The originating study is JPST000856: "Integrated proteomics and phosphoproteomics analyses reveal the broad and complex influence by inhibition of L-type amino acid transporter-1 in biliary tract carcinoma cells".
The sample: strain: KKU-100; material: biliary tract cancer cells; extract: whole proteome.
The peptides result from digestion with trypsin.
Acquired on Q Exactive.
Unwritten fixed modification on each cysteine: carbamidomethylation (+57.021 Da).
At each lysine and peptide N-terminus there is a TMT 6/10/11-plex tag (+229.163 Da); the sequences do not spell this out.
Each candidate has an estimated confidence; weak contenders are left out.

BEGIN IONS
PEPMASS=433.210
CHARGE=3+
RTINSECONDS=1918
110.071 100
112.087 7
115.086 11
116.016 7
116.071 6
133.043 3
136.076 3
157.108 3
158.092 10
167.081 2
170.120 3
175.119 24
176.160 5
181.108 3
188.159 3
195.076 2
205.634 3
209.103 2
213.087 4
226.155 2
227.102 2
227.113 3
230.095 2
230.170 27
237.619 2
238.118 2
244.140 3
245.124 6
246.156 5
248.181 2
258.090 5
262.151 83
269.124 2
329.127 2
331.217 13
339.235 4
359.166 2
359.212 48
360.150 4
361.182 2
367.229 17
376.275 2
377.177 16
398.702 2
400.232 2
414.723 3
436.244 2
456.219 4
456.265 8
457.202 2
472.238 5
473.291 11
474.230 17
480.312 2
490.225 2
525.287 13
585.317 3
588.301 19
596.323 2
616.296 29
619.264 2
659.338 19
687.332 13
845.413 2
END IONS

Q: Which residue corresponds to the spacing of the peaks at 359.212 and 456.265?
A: Spacing 97.053 -> proline (P), residue mass 97.053.

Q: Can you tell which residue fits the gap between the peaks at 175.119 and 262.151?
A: The separation is 87.032, consistent with serine (S) at residue mass 87.032.

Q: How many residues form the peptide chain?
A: Length: 9 residues.

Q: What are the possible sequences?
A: EPCAHPN[Deamidated]SR, very strong, 99%

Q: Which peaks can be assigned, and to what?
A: immonium H = 110.071, immonium R-17 = 112.087, immonium C(cam) = 133.043, y1-18 = 157.108, y1-17 = 158.092, y1 = 175.119, internal AH-28 = 181.108, internal AH = 209.103, internal PN[Deamidated] = 213.087, internal PC-28 = 230.095, intact tag = 230.170, y4^2 = 237.619, y2-18 = 244.140, y2-17 = 245.124, internal PC = 258.090, y2 = 262.151, internal PCA = 329.127, a1 = 331.217, y3-18 = 359.166, b1 = 359.212, y3-17 = 360.150, y3 = 377.177, y4-18 = 456.219, b2 = 456.265, y4-17 = 457.202, y4 = 474.230, a3 = 588.301, b3 = 616.296, a4 = 659.338, b4 = 687.332

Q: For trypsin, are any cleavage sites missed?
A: None present.

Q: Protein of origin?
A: Phosphoenolpyruvate carboxykinase, cytosolic [GTP] (PCK1, P35558), residues 397 to 405; number of other genes with the same peptide: 1.

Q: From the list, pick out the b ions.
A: b1, b2, b3 and b4.